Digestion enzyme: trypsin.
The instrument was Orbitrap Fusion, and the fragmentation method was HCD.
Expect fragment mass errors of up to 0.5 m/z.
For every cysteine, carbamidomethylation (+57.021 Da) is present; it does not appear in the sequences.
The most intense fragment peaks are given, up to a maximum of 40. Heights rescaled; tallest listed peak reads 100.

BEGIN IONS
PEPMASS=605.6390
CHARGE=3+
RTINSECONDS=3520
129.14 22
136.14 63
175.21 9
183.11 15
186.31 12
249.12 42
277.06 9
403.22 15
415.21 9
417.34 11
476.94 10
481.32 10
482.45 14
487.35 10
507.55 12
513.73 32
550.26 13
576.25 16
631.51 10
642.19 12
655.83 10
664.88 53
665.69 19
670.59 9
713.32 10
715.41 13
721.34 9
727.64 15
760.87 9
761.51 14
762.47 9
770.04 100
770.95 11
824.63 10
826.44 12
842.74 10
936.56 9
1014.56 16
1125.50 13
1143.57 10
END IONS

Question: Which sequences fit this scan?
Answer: YLPLGKEGDEYFVER 0.99

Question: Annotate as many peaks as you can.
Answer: 175.21 [y1]; 403.22 [y3]; 550.26 [y4]; 713.32 [y5]; 1014.56 [y8]; 1143.57 [y9]; 664.88 [y11 2+]; 721.34 [y12 2+]; 481.32 [y12 3+]; 770.04 [y13 2+]; 513.73 [y13 3+]; 826.44 [y14 2+]; 277.06 [b2]; 760.87 [y13-H2O 2+]; 249.12 [a2]; 487.35 [b4 or b9 2+]; 136.14 [imm. Y]

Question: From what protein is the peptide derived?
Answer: Cytochrome c-550 PedF (BK022_18165, A0A1S1P1L9), residues 88 to 102.

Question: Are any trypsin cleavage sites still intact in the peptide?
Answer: Yes: after K6 (1 in all).

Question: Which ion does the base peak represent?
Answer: m/z 770.04: y13 2+, the last 13 residues (PLGKEGDEYFVER), charge 2+.